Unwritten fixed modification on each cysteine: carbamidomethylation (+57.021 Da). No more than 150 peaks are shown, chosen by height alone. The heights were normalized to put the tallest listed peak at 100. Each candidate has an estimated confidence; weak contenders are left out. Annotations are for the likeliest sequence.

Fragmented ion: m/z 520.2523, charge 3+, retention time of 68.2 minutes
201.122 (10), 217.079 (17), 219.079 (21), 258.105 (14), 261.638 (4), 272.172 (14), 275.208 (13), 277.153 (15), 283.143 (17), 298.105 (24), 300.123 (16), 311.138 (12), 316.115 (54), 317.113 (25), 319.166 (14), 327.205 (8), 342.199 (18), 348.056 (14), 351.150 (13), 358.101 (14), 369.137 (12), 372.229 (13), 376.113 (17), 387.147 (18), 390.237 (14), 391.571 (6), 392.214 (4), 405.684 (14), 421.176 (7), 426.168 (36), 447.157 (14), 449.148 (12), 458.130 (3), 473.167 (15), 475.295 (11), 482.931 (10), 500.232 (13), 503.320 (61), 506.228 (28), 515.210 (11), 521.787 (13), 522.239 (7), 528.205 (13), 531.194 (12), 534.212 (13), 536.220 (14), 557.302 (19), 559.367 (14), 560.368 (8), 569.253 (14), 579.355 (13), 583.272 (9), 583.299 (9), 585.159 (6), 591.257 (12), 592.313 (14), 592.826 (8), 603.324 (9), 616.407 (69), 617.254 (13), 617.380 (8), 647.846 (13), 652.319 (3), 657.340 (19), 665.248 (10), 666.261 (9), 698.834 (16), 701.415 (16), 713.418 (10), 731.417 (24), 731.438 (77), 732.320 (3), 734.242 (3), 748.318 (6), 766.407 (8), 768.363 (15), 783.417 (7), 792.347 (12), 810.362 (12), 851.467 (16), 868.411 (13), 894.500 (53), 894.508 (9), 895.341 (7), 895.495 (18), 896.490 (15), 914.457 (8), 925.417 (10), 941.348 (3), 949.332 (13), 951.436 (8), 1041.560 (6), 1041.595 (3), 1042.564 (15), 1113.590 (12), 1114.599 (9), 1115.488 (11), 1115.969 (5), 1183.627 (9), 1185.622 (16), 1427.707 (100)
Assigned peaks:
y2 +KK: 275.208
y3 +D: 390.237
y4 +I: 503.320
y5 +L: 616.407
y6 +D: 731.438
y7 +Y: 894.500
y8 +F: 1041.560
y10 +AA: 1183.627
y10²⁺: 592.313
y12 +DE: 1427.707
b3 +MDE: 376.113
b4 +A: 447.157
b6 +AF: 665.248
y3-H2O: 372.229
y6-H2O: 713.418
y11-H2O²⁺: 647.846
b3-H2O: 358.101
a2: 219.079
internal-DEA-H2O: 298.105
internal-DEA: 316.115
internal-FYD: 426.168
Best candidate: MDEAAFYDLIDKK, firm
Chemical formula: C70H107N15O23S | Calculated monoisotopic mass: 1557.7385 Da | Mass error: -2.2 ppm | Share of listed intensity explained: 41% | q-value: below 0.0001 | Stretches of unproven order: D2-E3

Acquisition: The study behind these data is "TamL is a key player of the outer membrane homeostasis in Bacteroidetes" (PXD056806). The specimen is from Flavobacterium johnsoniae. The sample: medium: CYE medium. For digestion, trypsin was used. Spectra from timsTOF Pro.